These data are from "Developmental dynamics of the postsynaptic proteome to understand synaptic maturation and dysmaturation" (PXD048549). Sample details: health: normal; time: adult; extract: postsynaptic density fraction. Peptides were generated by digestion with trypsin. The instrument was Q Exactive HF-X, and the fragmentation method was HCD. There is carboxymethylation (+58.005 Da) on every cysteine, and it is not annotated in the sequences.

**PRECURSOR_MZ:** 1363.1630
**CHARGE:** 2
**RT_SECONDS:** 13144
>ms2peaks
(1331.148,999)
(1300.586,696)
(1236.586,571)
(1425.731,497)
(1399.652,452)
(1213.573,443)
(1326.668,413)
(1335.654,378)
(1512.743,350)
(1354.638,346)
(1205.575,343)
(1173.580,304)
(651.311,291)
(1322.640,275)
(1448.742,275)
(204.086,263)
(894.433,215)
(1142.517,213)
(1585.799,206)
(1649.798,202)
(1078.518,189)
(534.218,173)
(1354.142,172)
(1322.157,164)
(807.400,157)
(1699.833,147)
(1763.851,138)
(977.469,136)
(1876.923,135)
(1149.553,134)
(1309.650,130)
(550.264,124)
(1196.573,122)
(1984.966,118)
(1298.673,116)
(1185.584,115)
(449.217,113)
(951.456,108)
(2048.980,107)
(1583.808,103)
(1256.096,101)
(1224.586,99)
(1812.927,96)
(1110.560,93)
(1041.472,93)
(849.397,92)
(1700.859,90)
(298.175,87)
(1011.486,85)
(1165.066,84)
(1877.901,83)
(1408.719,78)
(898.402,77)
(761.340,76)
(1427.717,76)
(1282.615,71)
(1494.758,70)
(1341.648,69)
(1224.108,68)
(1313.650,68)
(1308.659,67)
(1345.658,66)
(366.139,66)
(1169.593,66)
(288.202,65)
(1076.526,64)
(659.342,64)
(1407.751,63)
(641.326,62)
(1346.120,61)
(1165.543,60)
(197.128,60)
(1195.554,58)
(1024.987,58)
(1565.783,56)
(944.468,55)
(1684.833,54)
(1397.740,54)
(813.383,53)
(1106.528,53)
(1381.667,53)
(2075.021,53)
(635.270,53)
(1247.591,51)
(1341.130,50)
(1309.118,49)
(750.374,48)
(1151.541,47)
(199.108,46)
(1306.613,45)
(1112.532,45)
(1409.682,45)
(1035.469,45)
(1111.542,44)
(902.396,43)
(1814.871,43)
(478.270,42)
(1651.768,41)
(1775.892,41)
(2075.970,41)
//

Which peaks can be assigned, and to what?
288.202 [y2+ +LR]; 449.217 [y3+ +C]; 550.264 [y4+ +T]; 651.311 [y5+ +T]; 750.374 [y6+ +V]; 807.400 [y7+ +G]; 894.433 [y8+ +S]; 1041.472 [y9+ +M(+15.99)]; 1142.517 [y10+ +T]; 1300.586 [y12+ +SA]; 1399.652 [y13+ +V]; 1649.798 [y15+ +HL]; 1763.851 [y16+ +N]; 1876.923 [y17+ +L]; 2048.980 [y19+ +GD]; 1024.987 [y19++]; 1106.528 [y20++ +Y]; 1205.575 [y22++ +PT]; 1256.096 [y23++ +T]; 1306.613 [y24++ +T]; 849.397 [b8+]; 1076.526 [b10+ +LN]; 1213.573 [b11+ +H]; 1326.668 [b12+ +L]; 1425.731 [b13+ +V]; 1583.808 [b15+ +SA]; 1684.833 [b16+ +T]; 2075.021 [b20+]; 977.469 [y9-CH4SO+]; 1078.518 [y10-CH4SO+]; 1149.553 [y11-CH4SO+]; 1236.586 [y12-CH4SO+]; 1335.654 [y13-CH4SO+]; 1448.742 [y14-CH4SO+]; 1585.799 [y15-CH4SO+]; 1699.833 [y16-CH4SO+]; 1812.927 [y17-CH4SO+]; 1984.966 [y19-CH4SO+]; 1173.580 [y22-CH4SO++]; 1247.591 [y23-NH3++]; 197.128 [b2-H2O+]; 298.175 [b3-H2O+]; 659.342 [b6-H2O+]; 944.468 [b9-H2O+]; 1196.573 [b11-NH3+]; 1308.659 [b12-H2O+]; 1309.650 [b12-NH3+]; 1408.719 [b13-NH3+]; 1494.758 [b14-H2O+]; 1565.783 [b15-H2O+]; 1814.871 [b17-NH3+]; 951.456 [b18-NH3++]; 1185.584 [a11+]; 1298.673 [a12+]; 1397.740 [a13+]; 1354.142 [precursor-H2O++]; 1354.638 [precursor-NH3++]; 199.108 [TP internal]; 534.218 [PTYGD internal]

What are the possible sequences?
LTTPTYGDLNHLVSATM(+15.99)SGVTTCLR
ID confidence: 99%

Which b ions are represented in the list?
b8, b10, b11, b12, b13, b15, b16 and b20.

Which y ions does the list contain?
y2, y3, y4, y5, y6, y7, y8, y9, y10, y12, y13, y15, y16, y17, y19, y20, y22, y23 and y24.

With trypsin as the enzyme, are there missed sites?
Count: 0.

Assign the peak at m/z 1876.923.
m/z 1876.923 = y17+; the last 17 residues (LNHLVSATMSGVTTCLR), charge 1+.